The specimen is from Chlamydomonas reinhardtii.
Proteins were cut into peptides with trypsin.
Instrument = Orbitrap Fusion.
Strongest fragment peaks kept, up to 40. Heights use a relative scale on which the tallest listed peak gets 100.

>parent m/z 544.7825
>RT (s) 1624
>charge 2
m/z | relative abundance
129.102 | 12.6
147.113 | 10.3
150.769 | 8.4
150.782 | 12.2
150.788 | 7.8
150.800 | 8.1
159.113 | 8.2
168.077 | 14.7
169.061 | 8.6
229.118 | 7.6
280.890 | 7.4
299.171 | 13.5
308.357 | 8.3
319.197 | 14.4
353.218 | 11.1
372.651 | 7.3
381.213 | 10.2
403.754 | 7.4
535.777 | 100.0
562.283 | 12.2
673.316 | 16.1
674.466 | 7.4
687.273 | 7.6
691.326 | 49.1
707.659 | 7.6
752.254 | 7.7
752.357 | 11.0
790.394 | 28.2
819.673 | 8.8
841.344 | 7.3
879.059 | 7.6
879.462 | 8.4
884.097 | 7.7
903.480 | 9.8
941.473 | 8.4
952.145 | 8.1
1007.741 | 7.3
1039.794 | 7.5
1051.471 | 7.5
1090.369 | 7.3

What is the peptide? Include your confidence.
  QGIVEQDTAK [99%]

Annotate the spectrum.
147.113 y1 +K | 319.197 y3 +TA | 562.283 y5 +QD | 691.326 y6 +E | 790.394 y7 +V | 903.480 y8 +I | 299.171 b3 +QGI | 129.102 y1-H2O | 673.316 y6-H2O | 168.077 b2-H2O | 169.061 b2-NH3 | 381.213 b4-NH3 | 752.357 b7-H2O | 535.777 precursor-H2O^2 | 229.118 internal VE

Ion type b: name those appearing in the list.
b3.

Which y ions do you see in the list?
y1, y3, y5, y6, y7 and y8.

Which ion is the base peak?
The ion precursor-H2O^2 gives the peak at m/z 535.777; it corresponds to the whole peptide after loss of water.

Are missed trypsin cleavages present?
No missed sites.